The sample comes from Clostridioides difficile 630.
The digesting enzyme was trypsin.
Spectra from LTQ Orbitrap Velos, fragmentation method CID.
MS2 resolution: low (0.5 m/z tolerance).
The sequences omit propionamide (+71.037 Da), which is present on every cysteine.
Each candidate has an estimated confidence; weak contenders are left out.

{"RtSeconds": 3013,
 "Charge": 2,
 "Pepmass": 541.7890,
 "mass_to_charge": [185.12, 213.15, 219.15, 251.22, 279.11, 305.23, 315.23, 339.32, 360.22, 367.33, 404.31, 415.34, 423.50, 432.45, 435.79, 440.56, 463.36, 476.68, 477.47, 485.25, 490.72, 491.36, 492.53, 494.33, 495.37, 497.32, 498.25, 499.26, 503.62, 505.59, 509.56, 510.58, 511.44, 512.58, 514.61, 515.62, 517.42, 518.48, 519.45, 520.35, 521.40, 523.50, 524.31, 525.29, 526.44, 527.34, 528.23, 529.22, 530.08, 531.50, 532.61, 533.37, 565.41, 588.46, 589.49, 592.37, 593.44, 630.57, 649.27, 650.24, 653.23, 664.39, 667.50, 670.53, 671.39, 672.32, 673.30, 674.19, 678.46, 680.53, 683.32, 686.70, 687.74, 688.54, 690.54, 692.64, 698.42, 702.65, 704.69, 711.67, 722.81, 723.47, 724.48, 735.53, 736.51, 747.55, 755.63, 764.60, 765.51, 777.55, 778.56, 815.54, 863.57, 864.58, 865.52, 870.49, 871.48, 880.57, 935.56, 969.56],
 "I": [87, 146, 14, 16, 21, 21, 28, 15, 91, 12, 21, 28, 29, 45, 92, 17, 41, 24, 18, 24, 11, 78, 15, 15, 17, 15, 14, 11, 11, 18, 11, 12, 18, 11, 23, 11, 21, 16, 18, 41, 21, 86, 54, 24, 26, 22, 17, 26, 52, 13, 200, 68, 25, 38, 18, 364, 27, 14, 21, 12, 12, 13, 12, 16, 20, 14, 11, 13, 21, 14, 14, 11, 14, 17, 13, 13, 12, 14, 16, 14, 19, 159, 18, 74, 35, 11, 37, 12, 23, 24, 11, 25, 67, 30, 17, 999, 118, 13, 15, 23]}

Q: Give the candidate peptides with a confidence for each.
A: IVFMPYNAK [very high, 99%]

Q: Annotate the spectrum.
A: 185.12 is a2, 213.15 is b2, 315.23 is y3-17, 360.22 is b3, 435.79 is y7^2, 463.36 is a4, 491.36 is b4, 492.53 is b4 M+1, 532.61 is precursor-18^2, 588.46 is b5, 589.49 is b5 M+1, 592.37 is y5, 593.44 is y5 M+1, 723.47 is y6, 724.48 is y6 M+1, 870.49 is y7, 871.48 is y7 M+1, 969.56 is y8

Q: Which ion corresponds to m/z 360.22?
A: For m/z 360.22, the assignment is b3: the first 3 residues (IVF), charge 1+.

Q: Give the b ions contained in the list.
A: b2, b3, b4 and b5.